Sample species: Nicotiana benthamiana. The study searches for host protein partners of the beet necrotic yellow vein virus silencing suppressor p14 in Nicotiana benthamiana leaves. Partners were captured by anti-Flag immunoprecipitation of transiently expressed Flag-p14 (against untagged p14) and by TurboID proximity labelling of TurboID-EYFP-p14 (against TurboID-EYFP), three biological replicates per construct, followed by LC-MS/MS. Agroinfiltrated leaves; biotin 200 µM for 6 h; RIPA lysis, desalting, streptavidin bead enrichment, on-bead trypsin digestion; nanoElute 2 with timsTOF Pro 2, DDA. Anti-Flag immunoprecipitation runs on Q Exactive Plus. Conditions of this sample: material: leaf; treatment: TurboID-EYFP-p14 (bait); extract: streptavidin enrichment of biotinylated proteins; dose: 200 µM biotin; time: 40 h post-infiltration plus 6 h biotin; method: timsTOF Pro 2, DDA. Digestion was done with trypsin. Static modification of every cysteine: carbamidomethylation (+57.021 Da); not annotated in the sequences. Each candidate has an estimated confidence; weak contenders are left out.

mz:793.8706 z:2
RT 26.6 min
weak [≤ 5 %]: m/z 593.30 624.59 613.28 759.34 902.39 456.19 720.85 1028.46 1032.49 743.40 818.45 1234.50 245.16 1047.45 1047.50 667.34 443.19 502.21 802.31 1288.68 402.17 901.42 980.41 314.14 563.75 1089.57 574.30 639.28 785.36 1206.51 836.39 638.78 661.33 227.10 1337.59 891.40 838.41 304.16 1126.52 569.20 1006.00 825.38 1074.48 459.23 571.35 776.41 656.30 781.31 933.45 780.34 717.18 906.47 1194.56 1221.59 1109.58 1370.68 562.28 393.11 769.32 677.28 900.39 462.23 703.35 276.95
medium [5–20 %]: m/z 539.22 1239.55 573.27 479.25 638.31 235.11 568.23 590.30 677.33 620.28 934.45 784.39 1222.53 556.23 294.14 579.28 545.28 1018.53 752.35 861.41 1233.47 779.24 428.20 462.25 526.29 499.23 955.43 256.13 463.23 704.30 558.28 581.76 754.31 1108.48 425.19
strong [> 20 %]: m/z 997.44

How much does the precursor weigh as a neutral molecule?
The calculation (m/z − 1.00728) × 2 returns 1585.727 Da.

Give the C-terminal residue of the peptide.
Lysine (K).

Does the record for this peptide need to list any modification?
Yes, the following: oxidation on M12.

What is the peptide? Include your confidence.
AYLNQPDFVNMM(ox)K
Confidence: 85%
Runners-up: AYLNQPDFVNM(ox)MK, 15%
Positional isomers that this scan does not fully resolve.

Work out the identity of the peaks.
b2 = 235.11; y2 = 294.14; y3 = 425.19; b4 = 462.23; y8++ = 499.23; b5-NH3 = 573.27; y5-CH4SO = 574.30; b5 = 590.30; y10++ = 620.28; y5 = 638.31; internal PDFVNM = 704.30; y6 = 785.36; y7-CH4SO = 836.39; y7 = 900.39; y8-CH4SO = 933.45; y8-NH3 = 980.41; y8 = 997.44; y9-NH3 = 1108.48; y10-NH3 = 1222.53; y10 = 1239.55